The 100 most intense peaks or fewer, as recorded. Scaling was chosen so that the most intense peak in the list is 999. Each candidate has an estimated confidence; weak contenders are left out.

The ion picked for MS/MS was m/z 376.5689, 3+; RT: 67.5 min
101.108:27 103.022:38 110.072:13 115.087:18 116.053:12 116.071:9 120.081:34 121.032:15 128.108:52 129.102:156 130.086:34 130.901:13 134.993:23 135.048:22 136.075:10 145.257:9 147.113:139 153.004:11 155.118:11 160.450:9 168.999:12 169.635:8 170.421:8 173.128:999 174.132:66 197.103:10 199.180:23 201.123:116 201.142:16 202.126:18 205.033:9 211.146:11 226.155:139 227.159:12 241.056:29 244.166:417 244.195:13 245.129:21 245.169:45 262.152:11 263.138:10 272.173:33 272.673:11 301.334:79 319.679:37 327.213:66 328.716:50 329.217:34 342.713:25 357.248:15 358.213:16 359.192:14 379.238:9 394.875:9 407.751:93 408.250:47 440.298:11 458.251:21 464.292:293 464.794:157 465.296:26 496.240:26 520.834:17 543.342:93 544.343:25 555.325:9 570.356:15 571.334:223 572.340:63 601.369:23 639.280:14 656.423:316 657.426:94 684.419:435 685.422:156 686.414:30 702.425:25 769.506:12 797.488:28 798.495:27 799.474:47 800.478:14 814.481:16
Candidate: SLLGRPFLPK
Assignment confidence: 0.99
Runners-up: none
Modified residues: none
Formula: C54H90N14O12
Mass error: -1.2 ppm
Intensity explained: 56%
Backbone bonds with an ion: 8 of 9
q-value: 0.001
Protein match: Prickle-like protein 2 (Prickle2, Q80Y24)
Location: 291-300
Species: Mus musculus
Observed mass: 1126.685 Da
Fragment annotation: 101.11 is immonium K, 120.08 is immonium F, 129.10 is y1-H2O, 130.09 is y1-NH3, 147.11 is y1, 173.13 is a2, 174.13 is a2+i, 201.12 is b2, 202.13 is b2+i, 211.15 is internal-LP, 226.16 is y2-H2O, 227.16 is y2-H2O+i, 244.17 is y2, 245.13 is internal-PF, 245.17 is y2+i, 327.21 is internal-LGR, 357.25 is y3, 358.21 is internal-PFL, 379.24 is y6^2, 407.75 is y7^2, 408.25 is y7^2+i, 440.30 is internal-LLGR, 458.25 is internal-GRPF, 464.29 is y8^2, 464.79 is y8^2+i, 465.30 is y8^2+2i, 520.83 is y9^2, 601.37 is y5

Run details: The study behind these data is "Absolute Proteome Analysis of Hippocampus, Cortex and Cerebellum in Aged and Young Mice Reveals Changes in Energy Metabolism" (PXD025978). Sample source (organism): Mus musculus. The sample: strain: C57BL/10J; extract: SDS lysate, MED FASP LysC and trypsin digest. The enzyme used for digestion was trypsin. Instrument and fragmentation method: Q Exactive HF, HCD.